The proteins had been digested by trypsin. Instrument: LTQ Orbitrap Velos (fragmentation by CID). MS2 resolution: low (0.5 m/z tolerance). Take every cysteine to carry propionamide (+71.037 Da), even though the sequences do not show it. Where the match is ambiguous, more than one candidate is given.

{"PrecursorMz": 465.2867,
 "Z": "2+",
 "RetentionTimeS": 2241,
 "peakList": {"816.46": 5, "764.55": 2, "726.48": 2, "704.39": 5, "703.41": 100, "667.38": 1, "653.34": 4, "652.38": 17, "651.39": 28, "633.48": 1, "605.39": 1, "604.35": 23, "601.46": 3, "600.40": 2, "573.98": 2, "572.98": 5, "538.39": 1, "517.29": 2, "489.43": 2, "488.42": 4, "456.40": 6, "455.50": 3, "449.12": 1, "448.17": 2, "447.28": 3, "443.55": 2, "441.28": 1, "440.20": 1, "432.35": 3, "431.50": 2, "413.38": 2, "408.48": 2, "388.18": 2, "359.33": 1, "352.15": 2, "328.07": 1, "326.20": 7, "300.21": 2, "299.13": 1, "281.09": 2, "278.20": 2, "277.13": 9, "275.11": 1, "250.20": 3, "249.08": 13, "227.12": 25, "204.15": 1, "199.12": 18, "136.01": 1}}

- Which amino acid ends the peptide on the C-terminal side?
  The residue is lysine (K).

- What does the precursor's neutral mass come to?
  It comes to 928.559 Da, via (m/z − 1.00728) × 2.

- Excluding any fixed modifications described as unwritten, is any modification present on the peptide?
  No modifications to list.

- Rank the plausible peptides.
  1) ILVSELAGK: confident

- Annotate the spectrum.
  m/z 703.41: y7
m/z 227.12: b2
m/z 604.35: y6
m/z 199.12: a2
m/z 326.20: b3
m/z 456.40: parent-H2O^2
m/z 704.39: y7 isotope
m/z 816.46: y8
m/z 517.29: y5
m/z 726.48: b7
m/z 605.39: y6 isotope

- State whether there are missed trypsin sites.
  There are none.